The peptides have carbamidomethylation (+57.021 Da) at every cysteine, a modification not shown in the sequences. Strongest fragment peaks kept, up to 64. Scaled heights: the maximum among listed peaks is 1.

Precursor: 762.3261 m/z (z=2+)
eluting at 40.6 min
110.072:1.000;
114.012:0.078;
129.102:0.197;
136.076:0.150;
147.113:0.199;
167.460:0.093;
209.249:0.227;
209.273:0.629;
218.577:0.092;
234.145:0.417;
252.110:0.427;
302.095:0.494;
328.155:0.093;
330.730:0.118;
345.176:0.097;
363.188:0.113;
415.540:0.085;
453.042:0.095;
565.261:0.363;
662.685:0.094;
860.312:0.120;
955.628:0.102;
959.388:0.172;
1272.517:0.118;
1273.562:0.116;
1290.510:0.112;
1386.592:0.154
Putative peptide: HNDDSQYVW(+15.99)ESK - highly likely
Modified residues: oxidation on W9 | Formula: C65H90N18O25 | Calculated mass: 1522.6325 Da | Error: +3.4 ppm | Backbone bonds with an ion: 7 of 11
Labelled peaks:
  147.113 y1
  234.145 y2
  363.188 y3
  565.261 y4
  1386.592 y11
  252.110 b2
  860.312 b7
  959.388 b8
  1290.510 b10
  129.102 y1-H2O
  345.176 y3-H2O
  110.072 imm H
  136.076 imm Y

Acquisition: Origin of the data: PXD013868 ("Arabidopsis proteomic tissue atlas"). The biological material was derived from Arabidopsis thaliana. Recorded for this sample: strain: Columbia-0; genotype: wild type. The peptides result from digestion with trypsin. These are HCD spectra acquired on Q Exactive HF.